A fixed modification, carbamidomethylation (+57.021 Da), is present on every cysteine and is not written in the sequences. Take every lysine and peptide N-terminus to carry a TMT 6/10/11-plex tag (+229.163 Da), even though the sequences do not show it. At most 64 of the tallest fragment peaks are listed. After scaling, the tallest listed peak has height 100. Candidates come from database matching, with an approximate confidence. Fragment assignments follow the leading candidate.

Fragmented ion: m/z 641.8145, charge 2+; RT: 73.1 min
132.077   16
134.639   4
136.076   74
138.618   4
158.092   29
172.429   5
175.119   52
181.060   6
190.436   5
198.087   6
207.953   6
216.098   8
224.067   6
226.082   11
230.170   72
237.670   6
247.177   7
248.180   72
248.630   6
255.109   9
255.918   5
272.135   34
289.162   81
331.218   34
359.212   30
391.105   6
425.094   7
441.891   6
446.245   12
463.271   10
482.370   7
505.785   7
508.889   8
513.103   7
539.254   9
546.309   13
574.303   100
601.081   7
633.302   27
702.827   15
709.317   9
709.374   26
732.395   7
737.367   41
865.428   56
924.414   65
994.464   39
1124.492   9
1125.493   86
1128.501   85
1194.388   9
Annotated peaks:
* 175.119 = y1 +R
* 289.162 = y2 +N
* 709.317 = y5 +YQE
* 924.414 = y7 +SQ
* 359.212 = b1 +E
* 446.245 = b2 +S
* 574.303 = b3 +Q
* 737.367 = b4 +Y
* 865.428 = b5 +Q
* 994.464 = b6 +E
* 158.092 = y1-NH3
* 272.135 = y2-NH3
* 331.218 = a1
* 546.309 = a3
* 709.374 = a4
* 633.302 = parent-NH3++
* 198.087 = SQ-H2O internal
* 216.098 = SQ internal
* 136.076 = Imm-Y
* 230.170 = cleaved tag
Best candidate: ESQYQENR (secure, 99%)
Chemical formula: C50[13C]4H84N15[15N]O20 | Monoisotopic mass: 1281.6152 Da | Matched intensity: 64% | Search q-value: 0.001 | Protein's organism: Homo sapiens

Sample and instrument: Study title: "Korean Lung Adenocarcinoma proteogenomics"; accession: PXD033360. Taxon: Homo sapiens. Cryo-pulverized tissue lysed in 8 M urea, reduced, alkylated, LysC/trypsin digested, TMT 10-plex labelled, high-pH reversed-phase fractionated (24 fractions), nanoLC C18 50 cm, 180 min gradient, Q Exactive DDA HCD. The sample: material: lung tissue; clinical group: never-smoker lung adenocarcinoma without EGFR or ALK alteration; extract: tryptic peptides, high-pH reversed-phase fraction, global proteome; fraction: 22. Proteolysis: trypsin. Run on Q Exactive, fragmented with HCD.